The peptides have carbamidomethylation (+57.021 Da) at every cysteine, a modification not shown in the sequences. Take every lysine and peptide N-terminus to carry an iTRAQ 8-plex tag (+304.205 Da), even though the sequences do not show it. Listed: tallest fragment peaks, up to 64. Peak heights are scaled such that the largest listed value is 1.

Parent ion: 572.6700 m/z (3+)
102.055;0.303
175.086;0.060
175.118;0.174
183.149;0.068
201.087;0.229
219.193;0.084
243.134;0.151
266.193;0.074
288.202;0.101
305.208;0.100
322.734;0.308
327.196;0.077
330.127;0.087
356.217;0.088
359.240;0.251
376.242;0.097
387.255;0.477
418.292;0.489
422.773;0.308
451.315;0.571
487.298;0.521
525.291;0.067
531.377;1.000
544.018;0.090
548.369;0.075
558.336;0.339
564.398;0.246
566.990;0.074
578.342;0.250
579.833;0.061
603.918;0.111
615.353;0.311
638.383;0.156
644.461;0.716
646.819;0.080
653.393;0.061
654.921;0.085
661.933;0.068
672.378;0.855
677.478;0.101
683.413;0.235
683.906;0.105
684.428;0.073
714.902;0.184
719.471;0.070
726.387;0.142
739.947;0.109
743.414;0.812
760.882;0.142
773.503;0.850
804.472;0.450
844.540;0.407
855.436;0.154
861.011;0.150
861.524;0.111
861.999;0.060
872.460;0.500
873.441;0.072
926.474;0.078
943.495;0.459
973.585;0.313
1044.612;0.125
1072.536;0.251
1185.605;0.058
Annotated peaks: 531.377 (b2); 672.378 (y6); 773.503 (b4); 743.414 (y7); 644.461 (b3); 487.298 (y4); 872.460 (y8); 418.292 (b1); 943.495 (y9); 844.540 (b5); 558.336 (y5); 973.585 (b6); 102.055 (imm. E); 1072.536 (y10); 359.240 (y3); 201.087 (internal EA); 175.118 (y1); 855.436 (y8-NH3); 243.134 (internal LE); 726.387 (y7-NH3); 1044.612 (b7); 288.202 (y2); 356.217 (internal LLE); 330.127 (internal EAE); 926.474 (y9-NH3); 566.990 (p-NH3³⁺); 1185.605 (y11)
Suggested sequence: ILLEAEANAQAIR
Match confidence: very strong
Alternative assignments: -
Modified residues: only the fixed ones | Mass error: -0.2 ppm | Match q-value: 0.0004 | Protein's organism: Phaeodactylum tricornutum | Residues the ladder does not order: none

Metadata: Species: Phaeodactylum tricornutum. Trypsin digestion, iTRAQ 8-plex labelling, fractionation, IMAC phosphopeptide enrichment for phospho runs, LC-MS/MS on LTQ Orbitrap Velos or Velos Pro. Recorded for this sample: material: cells. Enzyme used for proteolysis: trypsin. Acquired on LTQ Orbitrap Velos.